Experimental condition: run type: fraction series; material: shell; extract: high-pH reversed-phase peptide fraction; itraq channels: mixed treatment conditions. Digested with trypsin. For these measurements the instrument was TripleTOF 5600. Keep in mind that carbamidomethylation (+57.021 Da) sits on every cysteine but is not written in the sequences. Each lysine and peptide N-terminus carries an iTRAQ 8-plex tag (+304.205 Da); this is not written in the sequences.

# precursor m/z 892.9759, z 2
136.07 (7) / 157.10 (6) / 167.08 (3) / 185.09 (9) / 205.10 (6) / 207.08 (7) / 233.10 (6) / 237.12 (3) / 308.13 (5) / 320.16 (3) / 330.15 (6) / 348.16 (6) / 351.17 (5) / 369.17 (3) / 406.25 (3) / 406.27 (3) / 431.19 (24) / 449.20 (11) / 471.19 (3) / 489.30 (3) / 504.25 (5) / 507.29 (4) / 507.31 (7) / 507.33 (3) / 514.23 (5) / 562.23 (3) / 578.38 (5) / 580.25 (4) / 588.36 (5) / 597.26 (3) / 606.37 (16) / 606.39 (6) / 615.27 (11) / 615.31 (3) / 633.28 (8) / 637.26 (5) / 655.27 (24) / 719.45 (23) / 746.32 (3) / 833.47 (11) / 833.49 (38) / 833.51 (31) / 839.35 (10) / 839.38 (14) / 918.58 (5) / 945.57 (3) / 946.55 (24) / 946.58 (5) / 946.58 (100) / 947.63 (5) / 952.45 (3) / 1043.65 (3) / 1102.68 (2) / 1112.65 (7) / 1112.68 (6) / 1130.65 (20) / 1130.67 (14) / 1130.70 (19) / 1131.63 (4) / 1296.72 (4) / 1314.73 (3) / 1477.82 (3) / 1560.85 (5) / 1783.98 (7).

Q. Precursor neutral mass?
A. 1783.937 Da, found by subtracting 1.00728 from the m/z and multiplying the difference by 2.

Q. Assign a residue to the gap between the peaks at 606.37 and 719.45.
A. Delta = 113.08; match: leucine or isoleucine (L/I) (residue mass 113.08).

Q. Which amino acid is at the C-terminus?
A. G, glycine.

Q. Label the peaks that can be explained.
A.
  136.07 Y immonium
  167.08 internal PS-H2O
  185.09 internal PS
  205.10 internal TM-CO
  207.08 y2
  233.10 internal TM
  308.13 y3
  330.15 internal PSY-H2O
  348.16 internal PSY
  449.20 internal PSYT
  471.19 y4
  489.30 b2-H2O
  507.31 b2
  578.38 a3
  580.25 internal PSYTM
  588.36 b3-H2O
  606.37 b3
  633.28 internal PSPSYT
  637.26 y6-H2O
  655.27 y6
  719.45 b4
  833.51 b5
  839.35 y8
  946.58 b6
  952.45 y9
  1043.65 b7
  1102.68 a8
  1112.65 b8-H2O
  1130.67 b8
  1296.72 b10-H2O
  1477.82 b11
  1560.85 b12-H2O

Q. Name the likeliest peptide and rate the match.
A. TTVINLPSPSYTMG (0.99)

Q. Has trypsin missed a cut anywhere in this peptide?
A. No missed cleavages.